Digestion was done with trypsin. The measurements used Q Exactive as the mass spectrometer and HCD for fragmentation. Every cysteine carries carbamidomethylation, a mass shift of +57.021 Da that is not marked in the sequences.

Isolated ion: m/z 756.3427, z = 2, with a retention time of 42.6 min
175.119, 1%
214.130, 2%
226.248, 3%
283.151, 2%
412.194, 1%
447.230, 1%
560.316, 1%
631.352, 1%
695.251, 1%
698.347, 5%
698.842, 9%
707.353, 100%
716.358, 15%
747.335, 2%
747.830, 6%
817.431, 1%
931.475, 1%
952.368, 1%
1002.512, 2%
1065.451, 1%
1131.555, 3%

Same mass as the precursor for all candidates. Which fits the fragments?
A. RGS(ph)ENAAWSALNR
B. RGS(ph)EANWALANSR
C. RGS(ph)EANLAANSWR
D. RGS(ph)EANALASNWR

Final answer: B, RGS(ph)EANWALANSR. Match counts for b and y ions: 8 for A, 12 for B, 7 for C and 7 for D.

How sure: very high
Identified fragments:
m/z 175.119: y1
m/z 214.130: b2
m/z 283.151: b3-H3PO4
m/z 412.194: b4-H3PO4
m/z 447.230: y4
m/z 560.316: y5
m/z 631.352: y6
m/z 695.251: b6
m/z 707.353: prec-H3PO4²⁺
m/z 747.335: prec-H2O²⁺
m/z 747.830: prec-NH3²⁺
m/z 817.431: y7
m/z 931.475: y8
m/z 952.368: b8
m/z 1002.512: y9
m/z 1065.451: b9
m/z 1131.555: y10